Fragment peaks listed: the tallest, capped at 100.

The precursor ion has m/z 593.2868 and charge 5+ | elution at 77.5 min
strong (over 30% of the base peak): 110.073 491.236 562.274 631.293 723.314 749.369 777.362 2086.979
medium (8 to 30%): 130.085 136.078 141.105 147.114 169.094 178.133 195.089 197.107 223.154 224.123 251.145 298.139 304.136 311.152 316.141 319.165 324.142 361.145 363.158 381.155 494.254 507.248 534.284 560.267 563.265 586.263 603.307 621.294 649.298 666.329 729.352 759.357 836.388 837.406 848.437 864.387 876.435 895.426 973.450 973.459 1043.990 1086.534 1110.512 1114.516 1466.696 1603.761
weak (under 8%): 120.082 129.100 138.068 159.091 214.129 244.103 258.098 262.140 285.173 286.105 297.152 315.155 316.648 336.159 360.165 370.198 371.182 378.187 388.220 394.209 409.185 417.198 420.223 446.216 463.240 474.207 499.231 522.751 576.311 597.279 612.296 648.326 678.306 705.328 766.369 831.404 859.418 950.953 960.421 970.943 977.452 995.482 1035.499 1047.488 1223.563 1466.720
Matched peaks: 777.362 b7; 2086.979 y18; 562.274 b5; 631.293 b6-H2O; 749.369 a7; 110.073 imm. H; 491.236 b4; 723.314 y7; 836.388 y8; 298.139 int(PAE); 876.435 b8; 507.248 y5; 649.298 b6; 973.459 y9; 1466.696 y13; 848.437 a8; 895.426 y15²⁺; 729.352 y19³⁺; 759.357 b7-H2O; 1603.761 y14; 1043.990 y18²⁺; 147.114 y1; 319.165 y3; 1110.512 y10; 130.085 y1-NH3; 136.078 imm. Y; 195.089 int(HG); 494.254 int(HGWL); 603.307 y11-H2O²⁺; 474.207 b4-NH3; 417.198 int(ITDS); 159.091 imm. W; 597.279 y15³⁺; 463.240 a4; 214.129 b2; 262.140 y2; 316.648 b6-NH3²⁺; 612.296 y11²⁺; 360.165 b3-NH3; 859.418 b8-NH3; 995.482 b17²⁺; 950.953 y16-H2O²⁺
Potential peptides:
#1 GRYNASQVPAEWHGWLHHITDSTGDK [0.99]
Modified residues: none; Chemical formula: C131H188N40O40; Mass error: +2.3 ppm; Measured neutral mass: 2961.398 Da; Order not shown by the fragments: G1-R2, Y3-N4, P9-E11, G14-W15, T20-D21, S22-T23

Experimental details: The sample: organism: Hordeum vulgare; strain: Golden Promise; material: embryo; extract: phosphopeptide enrichment (HAMMOC, titania). Proteins were cut into peptides with trypsin. The instrument was TripleTOF 5600.